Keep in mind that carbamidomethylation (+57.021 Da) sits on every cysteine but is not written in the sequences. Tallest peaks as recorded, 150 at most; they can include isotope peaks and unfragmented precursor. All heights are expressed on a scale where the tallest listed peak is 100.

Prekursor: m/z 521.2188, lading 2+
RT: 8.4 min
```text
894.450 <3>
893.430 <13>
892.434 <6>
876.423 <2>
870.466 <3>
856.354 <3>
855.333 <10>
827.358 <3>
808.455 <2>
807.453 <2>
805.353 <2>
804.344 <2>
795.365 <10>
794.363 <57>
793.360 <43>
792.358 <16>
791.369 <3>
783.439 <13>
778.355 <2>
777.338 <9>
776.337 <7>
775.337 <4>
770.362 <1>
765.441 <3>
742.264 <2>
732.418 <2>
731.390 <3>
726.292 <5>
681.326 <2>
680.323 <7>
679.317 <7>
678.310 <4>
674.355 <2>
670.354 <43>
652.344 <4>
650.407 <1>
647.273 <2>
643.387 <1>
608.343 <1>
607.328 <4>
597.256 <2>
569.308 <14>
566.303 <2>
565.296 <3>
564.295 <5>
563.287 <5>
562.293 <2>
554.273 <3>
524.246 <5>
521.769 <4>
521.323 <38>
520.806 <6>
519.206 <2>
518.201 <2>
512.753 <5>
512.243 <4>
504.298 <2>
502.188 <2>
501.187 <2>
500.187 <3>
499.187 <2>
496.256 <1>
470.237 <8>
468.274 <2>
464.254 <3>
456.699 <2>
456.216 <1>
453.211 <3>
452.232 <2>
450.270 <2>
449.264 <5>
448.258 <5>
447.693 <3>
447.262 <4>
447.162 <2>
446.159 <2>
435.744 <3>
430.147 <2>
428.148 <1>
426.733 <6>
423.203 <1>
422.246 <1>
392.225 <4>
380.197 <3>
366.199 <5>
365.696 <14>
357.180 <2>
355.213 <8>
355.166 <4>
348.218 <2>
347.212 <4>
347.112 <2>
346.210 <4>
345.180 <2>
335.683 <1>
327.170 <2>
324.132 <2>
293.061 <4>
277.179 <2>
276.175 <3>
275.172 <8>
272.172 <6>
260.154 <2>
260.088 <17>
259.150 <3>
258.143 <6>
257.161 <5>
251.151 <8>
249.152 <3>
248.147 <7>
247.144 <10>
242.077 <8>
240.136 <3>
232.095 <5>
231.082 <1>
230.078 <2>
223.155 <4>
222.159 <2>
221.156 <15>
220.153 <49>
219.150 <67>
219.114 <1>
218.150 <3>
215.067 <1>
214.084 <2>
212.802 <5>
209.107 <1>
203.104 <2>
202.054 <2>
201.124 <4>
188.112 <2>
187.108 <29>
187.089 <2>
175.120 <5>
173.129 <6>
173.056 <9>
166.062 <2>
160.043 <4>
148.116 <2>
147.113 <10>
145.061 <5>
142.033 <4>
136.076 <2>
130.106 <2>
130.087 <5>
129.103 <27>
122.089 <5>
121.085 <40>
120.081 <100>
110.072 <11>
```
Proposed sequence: IHEGCEEPA
Probability correct: 25%
Annotation:
187.108  y2+
251.151  b2+
380.197  b3+
219.114  b4++
597.256  b5+
726.292  b6+
855.333  b7+
223.155  a2+
110.072  immonium H
188.112  y2+ 13C

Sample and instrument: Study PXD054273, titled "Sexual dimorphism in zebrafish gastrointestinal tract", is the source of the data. Derived from Danio rerio. GI tract homogenized in 1% SDS with sonication; proteins run ~2 cm into 12% SDS-PAGE, in-gel reduction, alkylation and trypsin digestion; peptides extracted with formic acid/acetonitrile; label-free LC-MS/MS on Q Exactive HF. Digestion enzyme: trypsin. Instrument: Q Exactive HF, HCD.